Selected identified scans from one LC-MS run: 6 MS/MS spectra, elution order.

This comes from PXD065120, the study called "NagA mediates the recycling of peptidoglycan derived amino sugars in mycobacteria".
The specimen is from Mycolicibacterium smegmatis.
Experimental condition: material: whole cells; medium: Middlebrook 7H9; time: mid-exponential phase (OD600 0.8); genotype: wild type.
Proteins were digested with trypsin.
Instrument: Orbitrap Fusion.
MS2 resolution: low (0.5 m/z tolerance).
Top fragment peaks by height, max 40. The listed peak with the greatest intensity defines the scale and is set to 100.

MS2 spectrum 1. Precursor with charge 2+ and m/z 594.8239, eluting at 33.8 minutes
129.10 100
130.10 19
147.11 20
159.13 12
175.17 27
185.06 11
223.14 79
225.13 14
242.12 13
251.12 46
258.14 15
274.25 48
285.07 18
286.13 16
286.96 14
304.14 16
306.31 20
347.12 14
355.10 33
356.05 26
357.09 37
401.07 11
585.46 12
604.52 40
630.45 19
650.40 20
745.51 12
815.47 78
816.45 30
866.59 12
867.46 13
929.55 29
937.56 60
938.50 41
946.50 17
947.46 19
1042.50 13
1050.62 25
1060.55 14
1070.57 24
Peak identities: y1 at 175.17, y2 at 274.25, y6 at 630.45, y7 at 745.51, y8 at 816.45, y9 at 929.55, y10 at 1060.55, y10-H2O at 1042.50, b2-H2O at 242.12
Leading candidate: KMIADAGIDVR
Reliability: high, 99%
Modified residues: none
Explained intensity: 19%
Bond coverage: 7 of 10
Protein match: arsenate reductase (glutathione/glutaredoxin) (MSMEI_5279, I7GE44)
Residues whose order the peaks leave open: A6-D9

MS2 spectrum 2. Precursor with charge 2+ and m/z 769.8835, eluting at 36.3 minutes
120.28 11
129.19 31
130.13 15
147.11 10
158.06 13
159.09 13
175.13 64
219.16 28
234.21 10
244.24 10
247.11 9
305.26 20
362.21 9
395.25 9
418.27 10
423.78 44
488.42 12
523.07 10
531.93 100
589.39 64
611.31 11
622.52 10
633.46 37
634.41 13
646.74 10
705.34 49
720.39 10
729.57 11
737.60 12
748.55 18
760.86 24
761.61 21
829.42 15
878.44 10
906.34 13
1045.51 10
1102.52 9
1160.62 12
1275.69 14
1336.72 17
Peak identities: y1 at 175.13, y5 at 633.46, y6++ at 395.25, y7++ at 423.78, y8++ at 488.42, y9++ at 531.93, y10++ at 589.39, y11++ at 646.74, y12++ at 720.39, b2 at 247.11, b3 at 362.21, b8 at 906.34, b10 at 1102.52, y1-NH3 at 158.06, y7-NH3 at 829.42, y9-NH3 at 1045.51, y10-NH3 at 1160.62, y11-NH3 at 1275.69, a2 at 219.16, a8 at 878.44, parent-H2O++ at 760.86, immonium F at 120.28, y5 isotope at 634.41
Leading candidate: VFDDSEGRPVYVR
Reliability: high, 99%
Modified residues: none
Explained intensity: 66%
Bond coverage: 10 of 12
Protein match: DNA topoisomerase 1 (topA, A0R5D9)
Residues whose order the peaks leave open: P9-V10, Y11-V12

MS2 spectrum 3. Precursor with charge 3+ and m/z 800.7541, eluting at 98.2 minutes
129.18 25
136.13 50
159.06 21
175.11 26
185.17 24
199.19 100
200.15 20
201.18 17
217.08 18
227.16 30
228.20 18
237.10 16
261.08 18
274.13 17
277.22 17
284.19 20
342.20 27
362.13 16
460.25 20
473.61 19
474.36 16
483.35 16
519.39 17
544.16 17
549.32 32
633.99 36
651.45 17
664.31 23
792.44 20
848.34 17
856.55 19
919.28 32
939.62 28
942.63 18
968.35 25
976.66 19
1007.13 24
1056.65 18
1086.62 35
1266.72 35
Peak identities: y1 at 175.11, y2 at 274.13, y7 at 856.55, y11 at 1266.72, y11++ at 633.99, y17++ at 1007.13, b6-H2O at 483.35
Leading candidate: SAGTAILFLLM[Oxidation]PGQQSAWHTVR
Reliability: fairly high, 90%
Modified residues: oxidation on M11
Explained intensity: 18%
Bond coverage: 5 of 21
Protein match: DUF985 domain-containing protein (MSMEI_5464, I7GFJ5)
Residues whose order the peaks leave open: S1-A5, I6-M11, P12-Q15, S16-T20

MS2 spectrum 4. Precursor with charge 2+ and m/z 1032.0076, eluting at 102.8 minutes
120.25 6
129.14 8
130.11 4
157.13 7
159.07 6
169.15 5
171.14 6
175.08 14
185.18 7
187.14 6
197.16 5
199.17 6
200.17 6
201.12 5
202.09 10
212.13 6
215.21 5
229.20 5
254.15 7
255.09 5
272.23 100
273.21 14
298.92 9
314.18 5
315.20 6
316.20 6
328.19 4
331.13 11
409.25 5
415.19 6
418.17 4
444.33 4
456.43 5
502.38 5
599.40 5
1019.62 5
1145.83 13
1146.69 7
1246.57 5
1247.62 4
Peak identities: y1 at 175.08, y2 at 272.23, y5 at 599.40, y10 at 1246.57, b2 at 202.09, b3 at 316.20, y1-H2O at 157.13, y2-H2O at 254.15, b2-NH3 at 185.18, b3-NH3 at 298.92, immonium F at 120.25, y10 isotope at 1247.62
Leading candidate: SNNPTFGVEEEFLLVDPR
Reliability: fairly high, 90%
Modified residues: none
Explained intensity: 51%
Bond coverage: 6 of 17
Protein match: Putative glutamate--cysteine ligase 2-3 (MSMEG_5590, A0R3T8)
Residues whose order the peaks leave open: S1-N2, P4-V8, E9-L13, L14-D16

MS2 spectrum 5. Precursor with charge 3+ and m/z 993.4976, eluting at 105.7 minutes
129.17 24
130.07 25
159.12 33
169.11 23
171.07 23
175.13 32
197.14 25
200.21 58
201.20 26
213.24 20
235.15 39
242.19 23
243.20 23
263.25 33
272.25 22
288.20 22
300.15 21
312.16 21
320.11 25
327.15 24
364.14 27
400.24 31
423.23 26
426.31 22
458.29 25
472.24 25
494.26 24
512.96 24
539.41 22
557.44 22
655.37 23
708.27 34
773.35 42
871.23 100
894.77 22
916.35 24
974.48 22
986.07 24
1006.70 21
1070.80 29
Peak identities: y3 at 423.23, y4 at 494.26, y5++ at 312.16, y14++ at 773.35, y16++ at 871.23, y21++ at 1070.80, b2 at 263.25, b3 at 320.11, b6 at 655.37, y1-H2O at 129.17, y1-NH3 at 130.07, a2 at 235.15, b7-H2O or y21-H2O+++ at 708.27
Leading candidate: DFGFSTAIGIGGDPVIGTTHIDAIEAFEK
Reliability: fairly high, 90%
Modified residues: none
Explained intensity: 39%
Bond coverage: 9 of 28
Protein match: Succinate--CoA ligase [ADP-forming] subunit alpha (sucD, A0R3M3)
Residues whose order the peaks leave open: D1-F2, F4-T6, A7-I8, G9-D13, P14-V15, I16-I24, F27-K29

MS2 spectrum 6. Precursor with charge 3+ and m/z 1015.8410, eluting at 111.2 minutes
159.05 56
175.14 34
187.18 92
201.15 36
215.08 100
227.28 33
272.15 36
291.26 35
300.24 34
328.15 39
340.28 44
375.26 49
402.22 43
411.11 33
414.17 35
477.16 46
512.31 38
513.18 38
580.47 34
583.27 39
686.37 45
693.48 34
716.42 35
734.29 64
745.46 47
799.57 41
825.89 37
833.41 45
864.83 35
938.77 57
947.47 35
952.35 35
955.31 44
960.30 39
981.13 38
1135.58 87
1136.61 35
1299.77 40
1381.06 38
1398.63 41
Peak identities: y3 at 291.26, y5 at 477.16, y7 at 734.29, y8 at 833.41, y9 at 947.47, y11 at 1135.58, b2 at 215.08, a2 at 187.18, y11 isotope at 1136.61
Leading candidate: DVVDPELGINVVDLGLVYGMNVEQGESGK
Reliability: fairly high, 90%
Modified residues: none
Explained intensity: 31%
Bond coverage: 7 of 28
Protein match: Metal-sulfur cluster biosynthetic enzyme (MSMEI_3048, I7G1B3)
Residues whose order the peaks leave open: D1-V2, V3-Y18, G19-M20, E23-Q24, G25-E26, S27-K29